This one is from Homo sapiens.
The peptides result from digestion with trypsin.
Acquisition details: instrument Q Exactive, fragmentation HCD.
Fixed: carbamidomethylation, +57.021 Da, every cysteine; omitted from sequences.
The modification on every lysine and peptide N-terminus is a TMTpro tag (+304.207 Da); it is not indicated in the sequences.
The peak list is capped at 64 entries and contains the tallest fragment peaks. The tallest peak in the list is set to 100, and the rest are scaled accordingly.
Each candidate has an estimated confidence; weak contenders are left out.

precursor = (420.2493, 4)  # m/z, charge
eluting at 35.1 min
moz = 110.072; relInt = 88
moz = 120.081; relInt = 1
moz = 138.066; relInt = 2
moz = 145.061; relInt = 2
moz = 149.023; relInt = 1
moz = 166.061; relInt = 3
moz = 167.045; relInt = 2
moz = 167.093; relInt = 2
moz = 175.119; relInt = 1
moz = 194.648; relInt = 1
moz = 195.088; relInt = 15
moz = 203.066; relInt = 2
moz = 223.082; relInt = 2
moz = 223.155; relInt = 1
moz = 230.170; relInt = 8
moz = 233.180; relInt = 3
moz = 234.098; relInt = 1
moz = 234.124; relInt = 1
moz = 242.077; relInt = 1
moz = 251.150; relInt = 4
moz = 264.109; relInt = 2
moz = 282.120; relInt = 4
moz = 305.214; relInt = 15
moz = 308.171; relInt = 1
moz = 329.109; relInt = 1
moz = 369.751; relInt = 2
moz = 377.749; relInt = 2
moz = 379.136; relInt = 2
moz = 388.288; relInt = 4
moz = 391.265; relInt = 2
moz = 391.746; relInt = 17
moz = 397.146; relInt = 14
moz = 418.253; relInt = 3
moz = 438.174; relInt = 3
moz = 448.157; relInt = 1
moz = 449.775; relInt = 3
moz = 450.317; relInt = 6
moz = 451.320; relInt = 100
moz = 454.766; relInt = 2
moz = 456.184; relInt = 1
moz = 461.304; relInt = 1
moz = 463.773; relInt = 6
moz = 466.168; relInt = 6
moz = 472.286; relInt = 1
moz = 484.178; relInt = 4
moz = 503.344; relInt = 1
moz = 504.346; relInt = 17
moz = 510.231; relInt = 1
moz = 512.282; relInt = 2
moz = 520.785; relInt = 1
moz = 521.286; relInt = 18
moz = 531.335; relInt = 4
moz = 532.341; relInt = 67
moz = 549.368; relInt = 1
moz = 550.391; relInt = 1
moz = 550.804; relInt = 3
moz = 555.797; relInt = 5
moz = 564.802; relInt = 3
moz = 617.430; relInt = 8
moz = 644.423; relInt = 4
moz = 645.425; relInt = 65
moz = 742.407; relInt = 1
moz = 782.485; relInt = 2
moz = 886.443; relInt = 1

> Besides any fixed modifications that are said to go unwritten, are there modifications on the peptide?
No reportable modification.

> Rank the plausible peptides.
1) NIIHGSDSVK: 0.99

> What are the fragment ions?
451.320 y1, 110.072 immonium H, 532.341 b2, 645.425 b3, 521.286 b7^2, 391.746 b4^2, 504.346 a2, 305.214 tag ion, 195.088 internal HG, 397.146 internal HGSD, 617.430 a3, 463.773 b6^2, 555.797 b8-18^2, 282.120 internal HGS, 251.150 internal IH, 564.802 b8^2, 167.093 internal HG-28, 391.265 a1, 512.282 b7-18^2, 264.109 internal HGS-18, 782.485 b4, 203.066 internal SD, 454.766 b6-18^2, 145.061 internal GS, 550.391 y2, 223.155 internal IH-28, 308.171 internal IHG

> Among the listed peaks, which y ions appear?
y1 and y2.